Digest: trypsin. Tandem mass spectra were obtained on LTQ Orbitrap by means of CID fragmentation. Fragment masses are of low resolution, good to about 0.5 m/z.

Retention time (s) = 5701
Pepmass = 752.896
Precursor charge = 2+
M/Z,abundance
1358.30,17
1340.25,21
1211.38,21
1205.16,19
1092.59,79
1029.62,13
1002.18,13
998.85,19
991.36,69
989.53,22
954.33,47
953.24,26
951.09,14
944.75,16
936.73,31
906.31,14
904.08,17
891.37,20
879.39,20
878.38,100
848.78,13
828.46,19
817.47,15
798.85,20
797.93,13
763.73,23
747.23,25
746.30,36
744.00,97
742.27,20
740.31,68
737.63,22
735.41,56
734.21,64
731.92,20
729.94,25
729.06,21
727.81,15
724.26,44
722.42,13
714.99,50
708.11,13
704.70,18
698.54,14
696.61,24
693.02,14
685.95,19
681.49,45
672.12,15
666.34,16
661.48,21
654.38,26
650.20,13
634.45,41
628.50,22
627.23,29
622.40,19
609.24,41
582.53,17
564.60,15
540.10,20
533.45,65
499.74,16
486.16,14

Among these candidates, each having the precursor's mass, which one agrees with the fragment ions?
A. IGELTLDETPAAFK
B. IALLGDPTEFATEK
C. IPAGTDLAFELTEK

Choice A (IGELTLDETPAAFK). The b and y ion matches total 12 for A, 3 for B and 3 for C.

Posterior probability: 99%
Annotation:
533.45	y5
627.23	b6
634.45	y6
696.61	y13^2
742.27	b7
744.00	parent-H2O^2
878.38	y8
879.39	y8 13C
991.36	y9
1092.59	y10